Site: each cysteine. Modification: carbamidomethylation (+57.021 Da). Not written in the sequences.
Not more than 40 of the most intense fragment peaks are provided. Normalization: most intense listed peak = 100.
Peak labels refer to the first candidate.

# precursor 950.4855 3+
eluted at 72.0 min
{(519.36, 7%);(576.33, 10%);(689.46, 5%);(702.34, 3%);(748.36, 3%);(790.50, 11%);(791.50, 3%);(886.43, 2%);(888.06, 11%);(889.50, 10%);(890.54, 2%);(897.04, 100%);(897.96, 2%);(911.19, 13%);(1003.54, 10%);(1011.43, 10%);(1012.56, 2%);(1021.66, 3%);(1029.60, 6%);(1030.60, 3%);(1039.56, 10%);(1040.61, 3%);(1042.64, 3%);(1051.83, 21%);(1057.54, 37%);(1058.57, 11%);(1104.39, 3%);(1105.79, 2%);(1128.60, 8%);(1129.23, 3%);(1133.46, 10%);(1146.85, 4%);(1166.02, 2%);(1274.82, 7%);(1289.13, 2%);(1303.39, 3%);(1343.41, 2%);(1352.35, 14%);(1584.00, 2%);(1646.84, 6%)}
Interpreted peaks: y4+ 519.36, y5+ 576.33, y6+ 689.46, b7+ 748.36, y7+ 790.50, y7+ 13C 791.50, y18-H2O++ 888.06, y8+ 889.50, y8+ 13C 890.54, y18++ 897.04, b21-H2O++ 1021.66, a10+ 1029.60, b10-H2O+ 1039.56, b10-H2O+ 13C 1040.61, y21-H2O++ 1042.64, y21++ 1051.83, b10+ 1057.54, b10+ 13C 1058.57, b23-H2O++ or y11-H2O+ 1128.60, y22++ 1133.46, y25++ 1274.82, b27-H2O++ 1343.41, b27++ 1352.35
Best hit: T(fo)TAPSVYPLVPGCSGTSGSLVTLGCLVK (long shot) / TT(fo)APSVYPLVPGCSGTSGSLVTLGCLVK (long shot) / TTAPS(fo)VYPLVPGCSGTSGSLVTLGCLVK (long shot)
Measured neutral mass: 2848.435 Da

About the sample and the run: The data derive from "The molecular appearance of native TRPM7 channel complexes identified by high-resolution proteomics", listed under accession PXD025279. The peptides result from digestion with trypsin. The experiment used LTQ Orbitrap Elite as its mass spectrometer. Low-resolution MS/MS; allow 0.5 m/z on fragment masses.